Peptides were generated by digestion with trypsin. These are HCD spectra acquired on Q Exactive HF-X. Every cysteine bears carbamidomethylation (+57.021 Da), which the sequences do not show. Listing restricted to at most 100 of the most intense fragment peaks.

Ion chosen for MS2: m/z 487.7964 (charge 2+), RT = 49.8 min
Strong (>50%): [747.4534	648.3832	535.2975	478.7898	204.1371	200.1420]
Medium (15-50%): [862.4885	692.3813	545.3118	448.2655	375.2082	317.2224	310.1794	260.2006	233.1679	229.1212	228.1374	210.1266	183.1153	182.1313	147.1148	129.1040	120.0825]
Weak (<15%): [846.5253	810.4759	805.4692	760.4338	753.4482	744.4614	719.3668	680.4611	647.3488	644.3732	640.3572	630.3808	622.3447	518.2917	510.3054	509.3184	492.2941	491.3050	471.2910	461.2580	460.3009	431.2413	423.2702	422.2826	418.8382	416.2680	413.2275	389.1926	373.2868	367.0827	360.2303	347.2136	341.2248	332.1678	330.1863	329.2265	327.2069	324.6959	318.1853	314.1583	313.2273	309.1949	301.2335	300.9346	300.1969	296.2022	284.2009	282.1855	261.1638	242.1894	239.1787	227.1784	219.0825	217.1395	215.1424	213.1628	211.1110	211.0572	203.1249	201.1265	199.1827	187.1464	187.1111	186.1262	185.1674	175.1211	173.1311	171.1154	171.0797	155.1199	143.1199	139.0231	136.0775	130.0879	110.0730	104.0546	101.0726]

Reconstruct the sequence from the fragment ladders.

At charge 2+, a precursor m/z of 487.7964 gives a neutral mass of 973.578 Da.

y ions: C-terminus first, starting mass water plus a proton (19.018):
y1 147.1148: +128.0970 = K
y2 204.1371: +57.0223 = G
y3 317.2224: +113.0853 = L/I
y4 448.2655: +131.0431 = M
y5 535.2975: +87.0320 = S
y6 648.3832: +113.0857 = L/I
y7 747.4534: +99.0702 = V
y8 846.5253: +99.0719 = V
Step from the final y ion to the whole peptide (MH+): 128.06 = Q

b fragments, read from the N-terminus, starting with one proton (1.007):
b2 228.1374: +227.1301 = a mass that would fit A + R, or L/I + N, or Q + V
b3 327.2069: +99.0695 = V

It matches QVVLSMLGK, which is 973.563 Da by calculation. The steps do not tell L from I, so the letters chosen there are not shown by the ladders.

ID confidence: 99%
Annotation: a1 at 101.07, immonium M at 104.05, y1-H2O at 129.10, y1-NH3 at 130.09, int. LG-CO at 143.12, y1 at 147.11, int. LG at 171.12, int. LS-CO at 173.13, int. LS-H2O at 183.12, int. VL-CO at 185.17, y2-H2O at 186.13, y2-NH3 at 187.11, a2 at 200.14, int. LS at 201.13, y2 at 204.14, b2-H2O at 210.13, b2-NH3 at 211.11, int. VL at 213.16, int. SM at 219.08, b2 at 228.14, y3-NH3 at 300.20, b3-H2O at 309.19, b3-NH3 at 310.18, int. LSM-H2O at 314.16, y3 at 317.22, y6++ at 324.70, b3 at 327.21, int. LSM at 332.17, int. SMLG at 389.19, b4-H2O at 422.28, b4-NH3 at 423.27, y4-NH3 at 431.24, y4 at 448.27, precursor-H2O++ at 478.79, b5-H2O at 509.32, y5 at 535.30, b6-H2O at 640.36, y6 at 648.38, y7 at 747.45, b7-H2O at 753.45, y8 at 846.53